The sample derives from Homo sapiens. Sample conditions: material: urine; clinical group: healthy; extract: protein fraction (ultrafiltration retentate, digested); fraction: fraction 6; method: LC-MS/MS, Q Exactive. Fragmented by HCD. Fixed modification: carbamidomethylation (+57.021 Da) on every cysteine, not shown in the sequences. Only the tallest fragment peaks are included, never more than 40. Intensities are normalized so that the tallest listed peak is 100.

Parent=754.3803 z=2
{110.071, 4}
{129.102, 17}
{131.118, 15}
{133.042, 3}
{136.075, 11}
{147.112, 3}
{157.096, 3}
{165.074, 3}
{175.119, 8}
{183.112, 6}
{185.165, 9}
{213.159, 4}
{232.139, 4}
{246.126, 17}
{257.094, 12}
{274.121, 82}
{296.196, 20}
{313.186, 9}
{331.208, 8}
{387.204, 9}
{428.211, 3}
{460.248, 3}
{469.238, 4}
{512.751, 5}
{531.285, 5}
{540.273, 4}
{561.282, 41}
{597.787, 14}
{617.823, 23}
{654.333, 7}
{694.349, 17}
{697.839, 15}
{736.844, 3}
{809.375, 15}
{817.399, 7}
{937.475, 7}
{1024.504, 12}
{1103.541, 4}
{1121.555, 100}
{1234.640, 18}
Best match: ICLPSKN[Deamidated]YAEVGR, almost certain, 99%
Error: -2.7 ppm
Marked peaks: 1121.555: y10 | 274.121: b2 | 561.282: y10(2+) | 617.823: y11(2+) | 1234.640: y11 | 246.126: a2 | 694.349: y6 | 129.102: VG-CO internal | 697.839: y12(2+) | 809.375: y7 | 1024.504: y9 | 136.075: imm. Y | 313.186: PSK internal | 387.204: b3 | 175.119: y1 | 331.208: y3 | 937.475: y8 | 531.285: y5 | 512.751: y9(2+) | 232.139: y2 | 469.238: y8(2+) | 1103.541: y10-H2O | 157.096: VG internal | 133.042: imm. C(cam) | 460.248: y4 | 428.211: PSKN[Deamidated] internal